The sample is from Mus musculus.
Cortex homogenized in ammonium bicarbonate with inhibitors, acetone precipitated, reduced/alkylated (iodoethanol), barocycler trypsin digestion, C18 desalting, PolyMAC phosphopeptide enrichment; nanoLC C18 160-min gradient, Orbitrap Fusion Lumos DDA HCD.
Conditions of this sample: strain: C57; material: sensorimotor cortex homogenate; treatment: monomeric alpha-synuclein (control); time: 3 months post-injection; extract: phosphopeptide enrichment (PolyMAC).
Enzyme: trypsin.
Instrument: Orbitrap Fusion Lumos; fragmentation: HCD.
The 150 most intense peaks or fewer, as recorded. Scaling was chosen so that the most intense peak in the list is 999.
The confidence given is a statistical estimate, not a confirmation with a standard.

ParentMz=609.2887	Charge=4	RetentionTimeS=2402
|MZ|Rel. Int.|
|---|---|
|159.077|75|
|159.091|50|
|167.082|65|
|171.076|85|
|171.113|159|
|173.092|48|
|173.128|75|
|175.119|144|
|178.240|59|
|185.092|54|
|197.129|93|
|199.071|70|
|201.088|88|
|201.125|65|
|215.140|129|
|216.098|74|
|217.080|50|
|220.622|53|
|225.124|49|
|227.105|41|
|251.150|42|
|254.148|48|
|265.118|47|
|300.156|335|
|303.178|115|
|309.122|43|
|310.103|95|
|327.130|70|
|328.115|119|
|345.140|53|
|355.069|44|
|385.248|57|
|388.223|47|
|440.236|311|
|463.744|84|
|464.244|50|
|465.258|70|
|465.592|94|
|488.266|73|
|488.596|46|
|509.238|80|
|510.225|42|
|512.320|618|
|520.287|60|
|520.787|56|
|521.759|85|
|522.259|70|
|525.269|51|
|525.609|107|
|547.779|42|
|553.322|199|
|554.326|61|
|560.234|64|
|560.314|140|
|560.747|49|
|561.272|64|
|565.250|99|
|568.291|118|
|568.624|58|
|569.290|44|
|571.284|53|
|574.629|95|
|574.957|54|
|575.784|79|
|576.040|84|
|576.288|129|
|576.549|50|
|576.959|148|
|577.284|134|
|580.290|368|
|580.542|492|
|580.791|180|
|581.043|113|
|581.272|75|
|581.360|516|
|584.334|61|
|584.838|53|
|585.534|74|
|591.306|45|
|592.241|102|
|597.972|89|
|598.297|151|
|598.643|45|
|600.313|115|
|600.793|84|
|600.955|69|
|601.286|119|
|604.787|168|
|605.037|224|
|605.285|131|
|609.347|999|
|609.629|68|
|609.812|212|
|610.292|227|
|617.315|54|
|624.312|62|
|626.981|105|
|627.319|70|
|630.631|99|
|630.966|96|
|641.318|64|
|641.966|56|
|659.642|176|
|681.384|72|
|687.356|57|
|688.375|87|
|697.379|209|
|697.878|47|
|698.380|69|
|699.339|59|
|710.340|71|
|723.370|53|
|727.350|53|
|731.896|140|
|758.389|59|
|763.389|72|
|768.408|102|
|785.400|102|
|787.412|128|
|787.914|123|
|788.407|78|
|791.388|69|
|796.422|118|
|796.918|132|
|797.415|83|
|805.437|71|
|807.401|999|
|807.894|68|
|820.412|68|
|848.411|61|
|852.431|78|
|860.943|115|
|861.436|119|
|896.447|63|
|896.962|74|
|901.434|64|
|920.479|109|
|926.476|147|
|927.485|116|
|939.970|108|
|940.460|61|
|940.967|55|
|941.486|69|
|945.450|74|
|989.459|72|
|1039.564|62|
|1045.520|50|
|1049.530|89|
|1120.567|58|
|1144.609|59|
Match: QSELSAEES(+79.97)PEKLGTSQLHQR (0.99)
Modified residues: phosphorylation on S9
Calculated monoisotopic mass: 2433.1173 Da
Matched intensity: 27%
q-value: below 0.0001
Protein match: Coiled-coil domain-containing protein 93 (Ccdc93, Q7TQK5)
Position in protein: 297-317
Organism: Mus musculus
Precursor neutral mass: 2433.126 Da
Fragment matches:
  175.119 y1
  199.071 b2-17
  216.098 b2
  220.622 y3^2
  303.178 y2
  327.130 b3-18
  328.115 b3-17
  345.140 b3
  440.236 y3
  463.744 y8^2
  464.244 y8^2 13C
  465.258 y12^3
  465.592 y12^3 13C
  520.287 y9^2
  520.787 y9^2 13C
  553.322 y4
  554.326 y4 13C
  584.334 y10^2
  584.838 y10^2 13C
  604.787 precursor-18^4
  605.037 precursor-17^4
  605.285 precursor-17^4 13C
  630.631 y16^3
  630.966 y16^3 13C
  659.642 y17^3
  681.384 y5
  688.375 y12-18^2
  697.379 y12^2
  697.878 y12^2 13C
  698.380 y12^2 13C2
  731.896 y13-98^2
  768.408 y6
  796.422 y14-98^2
  796.918 y14-98^2 13C
  797.415 y14-98^2 13C2
  852.431 y7-17
  860.943 y15-98^2
  896.447 y16-98^2
  926.476 y8
  927.485 y8 13C
  939.970 y17-98^2
  945.450 y16^2
  1039.564 y9